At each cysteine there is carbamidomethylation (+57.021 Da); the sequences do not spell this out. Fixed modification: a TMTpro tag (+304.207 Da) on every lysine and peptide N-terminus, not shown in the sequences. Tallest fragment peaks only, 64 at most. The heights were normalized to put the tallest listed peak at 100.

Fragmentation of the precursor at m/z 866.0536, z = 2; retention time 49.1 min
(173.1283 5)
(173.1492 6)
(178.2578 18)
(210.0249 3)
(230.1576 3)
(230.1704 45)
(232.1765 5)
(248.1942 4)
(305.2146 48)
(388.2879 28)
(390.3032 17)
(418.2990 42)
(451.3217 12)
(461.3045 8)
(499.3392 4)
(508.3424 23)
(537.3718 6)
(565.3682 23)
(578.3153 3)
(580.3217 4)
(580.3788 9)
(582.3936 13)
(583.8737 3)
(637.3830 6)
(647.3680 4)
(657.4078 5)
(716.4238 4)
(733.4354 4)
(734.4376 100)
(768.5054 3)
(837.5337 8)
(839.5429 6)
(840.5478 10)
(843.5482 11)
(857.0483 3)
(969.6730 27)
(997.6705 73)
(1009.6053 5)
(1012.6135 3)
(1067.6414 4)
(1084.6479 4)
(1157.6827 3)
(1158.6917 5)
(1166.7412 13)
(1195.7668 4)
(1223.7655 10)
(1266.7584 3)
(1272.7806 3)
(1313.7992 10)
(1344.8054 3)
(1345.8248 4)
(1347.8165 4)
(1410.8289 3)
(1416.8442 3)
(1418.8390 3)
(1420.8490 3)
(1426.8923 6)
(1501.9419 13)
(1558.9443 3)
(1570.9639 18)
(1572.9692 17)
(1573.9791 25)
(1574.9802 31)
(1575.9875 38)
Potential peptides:
#1 LFKPEGK - secure, 99%
Formula: C63[13C]21H138N12[15N]6O19; Explained intensity: 53%; Bonds covered: 6 of 6; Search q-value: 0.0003; Source protein: Myozenin-2 (Myoz2, Q9JJW5); Organism: Mus musculus
Identified fragments: 451.32 y1, 508.34 y2, 637.38 y3, 734.44 y4, 1166.74 y5, 583.87 y5(2+), 1313.80 y6, 657.41 y6(2+), 418.30 b1, 565.37 b2, 997.67 b3, 1223.77 b5, 716.42 y4-18, 390.30 a1, 537.37 a2, 969.67 a3, 1195.77 a5, 857.05 p-18(2+), 580.38 FK internal, 305.21 intact tag

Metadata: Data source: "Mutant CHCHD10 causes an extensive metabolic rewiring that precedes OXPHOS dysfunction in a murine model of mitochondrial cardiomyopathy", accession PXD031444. This sample is of Mus musculus origin. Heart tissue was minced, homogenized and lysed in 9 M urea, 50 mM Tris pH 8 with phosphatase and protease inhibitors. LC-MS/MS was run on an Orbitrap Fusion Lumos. The sample: material: heart. Proteolysis was carried out with trypsin. MS/MS on Orbitrap Fusion Lumos, fragmentation by HCD.